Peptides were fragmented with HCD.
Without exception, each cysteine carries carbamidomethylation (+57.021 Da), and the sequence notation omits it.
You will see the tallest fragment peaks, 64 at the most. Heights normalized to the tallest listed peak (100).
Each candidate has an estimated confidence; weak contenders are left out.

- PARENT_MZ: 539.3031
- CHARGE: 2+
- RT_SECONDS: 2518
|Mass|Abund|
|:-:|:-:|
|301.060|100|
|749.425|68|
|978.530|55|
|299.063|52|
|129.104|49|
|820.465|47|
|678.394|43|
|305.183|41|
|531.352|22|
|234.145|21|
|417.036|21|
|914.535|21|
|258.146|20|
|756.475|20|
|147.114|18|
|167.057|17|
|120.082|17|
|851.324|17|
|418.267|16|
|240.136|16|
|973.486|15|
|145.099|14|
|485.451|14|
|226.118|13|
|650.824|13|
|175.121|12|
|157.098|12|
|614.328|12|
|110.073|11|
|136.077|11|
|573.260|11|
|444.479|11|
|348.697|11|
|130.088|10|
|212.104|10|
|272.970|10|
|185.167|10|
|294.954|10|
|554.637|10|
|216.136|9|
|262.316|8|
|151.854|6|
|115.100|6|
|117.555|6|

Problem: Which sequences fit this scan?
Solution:
- VGTAAM(ox)LLASK (confidence 99%)

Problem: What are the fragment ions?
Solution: y7 749.43, y10 978.53, a2 129.10, y8 820.47, y6 678.39, y3 305.18, y5 531.35, y2 234.15, y10-CH4SO 914.54, b3 258.15, y1 147.11, y4 418.27, b3-H2O 240.14, b2 157.10, y1-NH3 130.09, y2-H2O 216.14

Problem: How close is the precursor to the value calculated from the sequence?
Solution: Error +1.5 ppm vs. calculated m/z 539.3023.